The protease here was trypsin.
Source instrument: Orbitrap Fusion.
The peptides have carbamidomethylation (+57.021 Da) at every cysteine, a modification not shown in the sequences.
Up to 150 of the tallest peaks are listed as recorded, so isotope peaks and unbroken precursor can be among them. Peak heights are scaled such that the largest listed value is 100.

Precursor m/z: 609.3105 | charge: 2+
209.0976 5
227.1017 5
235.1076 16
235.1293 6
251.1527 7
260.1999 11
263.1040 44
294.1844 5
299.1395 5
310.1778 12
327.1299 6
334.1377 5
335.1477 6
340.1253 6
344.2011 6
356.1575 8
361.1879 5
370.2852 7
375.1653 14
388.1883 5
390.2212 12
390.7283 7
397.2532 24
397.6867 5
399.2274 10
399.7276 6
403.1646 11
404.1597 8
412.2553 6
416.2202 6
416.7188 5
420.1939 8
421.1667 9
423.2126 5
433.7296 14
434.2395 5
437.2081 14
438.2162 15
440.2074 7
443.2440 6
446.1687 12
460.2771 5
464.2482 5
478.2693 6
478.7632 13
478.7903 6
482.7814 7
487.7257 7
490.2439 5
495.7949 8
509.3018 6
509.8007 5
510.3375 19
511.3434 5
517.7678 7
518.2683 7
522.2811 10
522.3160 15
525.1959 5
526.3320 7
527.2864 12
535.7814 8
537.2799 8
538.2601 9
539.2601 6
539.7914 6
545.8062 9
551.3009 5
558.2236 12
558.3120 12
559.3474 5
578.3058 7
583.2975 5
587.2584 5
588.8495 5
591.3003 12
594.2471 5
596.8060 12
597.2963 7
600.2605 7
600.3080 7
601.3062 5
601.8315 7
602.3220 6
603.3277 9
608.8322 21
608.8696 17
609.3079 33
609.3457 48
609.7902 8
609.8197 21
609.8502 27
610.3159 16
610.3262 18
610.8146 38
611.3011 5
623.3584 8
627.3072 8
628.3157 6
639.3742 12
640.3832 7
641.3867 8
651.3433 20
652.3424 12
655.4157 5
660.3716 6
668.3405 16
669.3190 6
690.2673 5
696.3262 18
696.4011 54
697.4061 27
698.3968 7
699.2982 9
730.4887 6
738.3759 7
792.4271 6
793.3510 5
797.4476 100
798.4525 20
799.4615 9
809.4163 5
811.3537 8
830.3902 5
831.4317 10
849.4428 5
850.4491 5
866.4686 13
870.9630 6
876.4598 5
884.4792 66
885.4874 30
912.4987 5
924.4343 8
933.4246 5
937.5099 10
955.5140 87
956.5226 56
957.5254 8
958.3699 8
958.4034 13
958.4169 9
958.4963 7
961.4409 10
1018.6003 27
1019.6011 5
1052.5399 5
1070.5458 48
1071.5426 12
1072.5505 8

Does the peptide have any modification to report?
No reportable modification.

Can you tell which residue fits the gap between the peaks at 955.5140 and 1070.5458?
Between the peaks lies a gap of 115.0318, matching aspartate (D), for which the residue mass is 115.0269.

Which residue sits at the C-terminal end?
K, lysine.

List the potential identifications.
1. FDASTGEIHLK - secure

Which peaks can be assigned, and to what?
260.1999 (y2) | 397.2532 (y3) | 510.3375 (y4) | 639.3742 (y5) | 696.4011 (y6) | 797.4476 (y7) | 399.2274 (y7^2) | 884.4792 (y8) | 955.5140 (y9) | 478.2693 (y9^2) | 1070.5458 (y10) | 535.7814 (y10^2) | 263.1040 (b2) | 334.1377 (b3) | 421.1667 (b4) | 958.4169 (b9) | 390.2212 (y7-18^2) | 866.4686 (y8-18) | 433.7296 (y8-18^2) | 434.2395 (y8-17^2) | 937.5099 (y9-18) | 1052.5399 (y10-18) | 403.1646 (b4-18) | 690.2673 (b7-18) | 235.1076 (a2) | 600.3080 (precursor-18^2) | 609.3079 (precursor^2) | 399.7276 (y7^2 iso1) | 511.3434 (y4 iso1) | 640.3832 (y5 iso1) | 697.4061 (y6 iso1) | 798.4525 (y7 iso1) | 799.4615 (y7 iso2) | 885.4874 (y8 iso1) | 956.5226 (y9 iso1) | 957.5254 (y9 iso2) | 1071.5426 (y10 iso1) | 1072.5505 (y10 iso2)